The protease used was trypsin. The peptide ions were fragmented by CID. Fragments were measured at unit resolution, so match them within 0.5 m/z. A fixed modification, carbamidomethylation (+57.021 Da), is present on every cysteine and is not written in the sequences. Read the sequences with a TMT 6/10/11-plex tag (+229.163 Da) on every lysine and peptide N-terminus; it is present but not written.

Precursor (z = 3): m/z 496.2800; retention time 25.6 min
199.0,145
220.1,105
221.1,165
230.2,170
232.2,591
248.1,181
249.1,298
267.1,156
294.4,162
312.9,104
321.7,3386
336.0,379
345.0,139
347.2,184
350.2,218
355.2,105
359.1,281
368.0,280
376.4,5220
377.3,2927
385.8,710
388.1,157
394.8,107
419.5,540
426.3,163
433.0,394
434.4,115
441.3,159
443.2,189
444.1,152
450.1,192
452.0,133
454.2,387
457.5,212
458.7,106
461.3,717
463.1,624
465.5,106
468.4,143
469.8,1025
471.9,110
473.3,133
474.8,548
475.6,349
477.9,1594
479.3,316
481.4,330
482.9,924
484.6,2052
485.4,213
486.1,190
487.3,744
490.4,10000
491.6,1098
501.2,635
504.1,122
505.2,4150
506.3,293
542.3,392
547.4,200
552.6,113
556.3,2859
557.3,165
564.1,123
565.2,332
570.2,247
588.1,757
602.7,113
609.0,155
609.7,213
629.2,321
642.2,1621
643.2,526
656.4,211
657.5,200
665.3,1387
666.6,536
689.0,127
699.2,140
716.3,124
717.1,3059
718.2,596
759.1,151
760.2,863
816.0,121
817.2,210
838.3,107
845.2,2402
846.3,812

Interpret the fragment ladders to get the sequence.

The neutral mass of the precursor (m/z 496.2800, 3+) is 1485.818 Da.

y ions: C-terminus first, starting mass water plus a proton (19.018):
y1 376.4: +357.4 = K(+229.16)
y2 505.2: +128.8 = E
y3 642.2: +137.0 = H
Remainder from the last y ion to MH+: 844.6 = a gap that this step does not resolve

The b ladder begins at 1.007 (a proton) and is read from the N-terminus:
b 501.2: +500.2 = a gap (could be D + R, after taking off the terminal +229.16, in either order)
b 588.1: +86.9 = S
b 717.1: +129.0 = E
b 845.2: +128.1 = Q
From the final b ion to the full peptide (MH+, water subtracted): 623.6 = a gap that this step does not resolve

Partial sequence: [500.2]SEQHEK.

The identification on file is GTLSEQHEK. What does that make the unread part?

500.2 Da is [+229.1629]-GTL, whose residues add up to 500.316.
The whole peptide comes to 1485.819 Da, against 1485.818 measured.

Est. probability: 0.99
Annotation: y3++ = 321.7, y1+ = 376.4, b7-H2O++ = 482.9, y6-H2O++ = 484.6, precursor-H2O+++ = 490.4, b3+ = 501.2, y2+ = 505.2, y2+ 13C = 506.3, b8++ = 556.3, b4-H2O+ = 570.2, b4+ = 588.1, y3+ = 642.2, y3+ 13C = 643.2, b5+ = 717.1, b5+ 13C = 718.2, b6+ = 845.2, b6+ 13C = 846.3